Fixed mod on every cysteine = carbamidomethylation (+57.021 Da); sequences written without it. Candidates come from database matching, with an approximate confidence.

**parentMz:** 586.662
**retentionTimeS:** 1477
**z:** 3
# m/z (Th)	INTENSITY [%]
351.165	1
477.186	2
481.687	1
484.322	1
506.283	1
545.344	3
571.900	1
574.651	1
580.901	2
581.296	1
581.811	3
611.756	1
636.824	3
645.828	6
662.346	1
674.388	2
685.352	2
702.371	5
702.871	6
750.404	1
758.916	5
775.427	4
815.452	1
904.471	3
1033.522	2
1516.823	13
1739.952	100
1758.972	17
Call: QIILEKEETEELKR
Posterior probability: 0.99
Not ruled out: none
PTMs: none
Matched intensity: 29%
Observed mass: 1756.964 Da
Assignments: y4 545.34, y10-H2O²⁺ 636.82, y10²⁺ 645.83, y5 674.39, y11²⁺ 702.37, y11²⁺+i 702.87, y12-NH3²⁺ 750.40, y12²⁺ 758.92, y6 775.43, y13²⁺ 815.45, y7 904.47, y8 1033.52, y12 1516.82

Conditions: The digestion used trypsin. Instrument of acquisition: Q Exactive.